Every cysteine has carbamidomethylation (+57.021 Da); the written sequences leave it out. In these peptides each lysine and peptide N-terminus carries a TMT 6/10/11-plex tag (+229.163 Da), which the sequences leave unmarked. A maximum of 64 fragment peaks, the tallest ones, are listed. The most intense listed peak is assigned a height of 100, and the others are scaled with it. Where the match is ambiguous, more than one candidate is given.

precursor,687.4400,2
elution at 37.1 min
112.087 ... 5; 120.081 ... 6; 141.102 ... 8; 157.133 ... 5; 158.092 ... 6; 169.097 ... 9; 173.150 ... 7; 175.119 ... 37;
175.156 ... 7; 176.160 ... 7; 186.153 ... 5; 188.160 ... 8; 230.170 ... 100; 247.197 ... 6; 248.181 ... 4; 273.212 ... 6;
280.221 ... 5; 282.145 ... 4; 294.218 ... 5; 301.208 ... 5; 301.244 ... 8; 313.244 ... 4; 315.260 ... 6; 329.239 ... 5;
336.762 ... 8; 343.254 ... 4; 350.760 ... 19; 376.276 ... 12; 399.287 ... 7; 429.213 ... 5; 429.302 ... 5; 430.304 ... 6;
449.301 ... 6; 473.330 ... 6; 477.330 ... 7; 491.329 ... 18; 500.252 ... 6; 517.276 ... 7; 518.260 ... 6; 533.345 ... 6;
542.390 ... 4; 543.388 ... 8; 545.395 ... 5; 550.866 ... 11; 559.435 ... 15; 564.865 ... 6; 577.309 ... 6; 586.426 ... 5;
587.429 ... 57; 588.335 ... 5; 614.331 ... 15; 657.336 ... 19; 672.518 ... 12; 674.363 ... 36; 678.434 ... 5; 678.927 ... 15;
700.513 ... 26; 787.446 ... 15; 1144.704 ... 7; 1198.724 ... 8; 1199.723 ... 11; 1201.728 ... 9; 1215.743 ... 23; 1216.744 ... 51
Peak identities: y1+ +R (175.119), y5+ (577.309), y6+ +P (674.363), y7+ +L (787.446), b1+ +K (587.429), b2+ +L (700.513), b5++ +PPS (491.329), b6++ +F (564.865), y1-NH3+ (158.092), y6-NH3+ (657.336), a1+ (559.435), a2+ (672.518), prec-H2O++ (678.434), prec-NH3++ (678.927), internal PPS (282.145), internal PPSF (429.213), internal PPSFA (500.252), imm. R-NH3 (112.087), imm. F (120.081), tag ion (230.170)
Peptide call: KLPPSFAR
Est. probability: 0.99
Could also be: none close
Modifications: only the fixed ones
Precursor mass error: +4.2 ppm
Bonds covered: 6 of 7
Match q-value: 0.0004
Protein's organism: Mus musculus
Measured neutral mass: 1372.865 Da
Order taken from the database: P4-S5

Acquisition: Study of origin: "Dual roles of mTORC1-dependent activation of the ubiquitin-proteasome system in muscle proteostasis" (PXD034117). The sample was sourced from Mus musculus. Conditions of this sample: material: skeletal muscle. Digestion protease: trypsin. Measured on Q Exactive HF.